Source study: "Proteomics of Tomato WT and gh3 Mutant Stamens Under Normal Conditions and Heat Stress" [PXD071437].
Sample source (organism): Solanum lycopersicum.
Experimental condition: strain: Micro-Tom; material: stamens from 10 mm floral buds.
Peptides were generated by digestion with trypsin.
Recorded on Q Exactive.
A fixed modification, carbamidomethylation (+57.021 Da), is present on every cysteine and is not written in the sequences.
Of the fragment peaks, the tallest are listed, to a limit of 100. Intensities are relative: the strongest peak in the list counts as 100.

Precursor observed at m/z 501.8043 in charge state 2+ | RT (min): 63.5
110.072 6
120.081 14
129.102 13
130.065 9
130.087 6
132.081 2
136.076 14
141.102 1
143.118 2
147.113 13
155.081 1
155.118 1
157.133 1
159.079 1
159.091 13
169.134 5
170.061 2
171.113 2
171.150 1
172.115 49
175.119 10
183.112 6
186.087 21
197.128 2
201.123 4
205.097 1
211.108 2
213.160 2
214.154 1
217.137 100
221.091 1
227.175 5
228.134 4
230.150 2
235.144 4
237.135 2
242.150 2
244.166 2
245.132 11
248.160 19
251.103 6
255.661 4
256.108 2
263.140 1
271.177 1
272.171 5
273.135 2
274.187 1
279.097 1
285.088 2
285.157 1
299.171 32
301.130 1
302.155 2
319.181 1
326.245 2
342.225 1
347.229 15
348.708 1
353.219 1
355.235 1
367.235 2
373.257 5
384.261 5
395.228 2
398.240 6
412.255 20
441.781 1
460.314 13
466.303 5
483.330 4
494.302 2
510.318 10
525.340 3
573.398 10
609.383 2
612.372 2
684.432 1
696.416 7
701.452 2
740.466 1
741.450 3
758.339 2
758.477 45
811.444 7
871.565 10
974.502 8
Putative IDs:
1. MLGQILVTK (confidence 0.99)
Mods: none
Formula: C45H83N11O12S
Calculated mass: 1001.5943 Da
Share of listed intensity explained: 60%
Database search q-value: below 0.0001
Precursor neutral mass: 1001.594 Da
Stretches of unproven order: none
Annotation: y1-H2O (129.102), y1-NH3 (130.087), internal-LG-CO (143.118), y1 (147.113), internal-LG (171.113), internal-VT-H2O (183.112), internal-GQ (186.087), internal-VT (201.123), internal-LV (213.160), internal-QI-CO (214.154), a2 (217.137), internal-IL (227.175), y2-H2O (230.150), internal-QI (242.150), b2 (245.132), y2 (248.160), internal-LGQ (299.171), b3 (302.155), internal-ILV (326.245), y6-H2O²⁺ (342.225), y3 (347.229), internal-QIL (355.235), internal-LGQI (412.255), y4 (460.314), y5 (573.398), y6-NH3 (684.432), y6 (701.452), y7-H2O (740.466), y7-NH3 (741.450), y7 (758.477), y8 (871.565)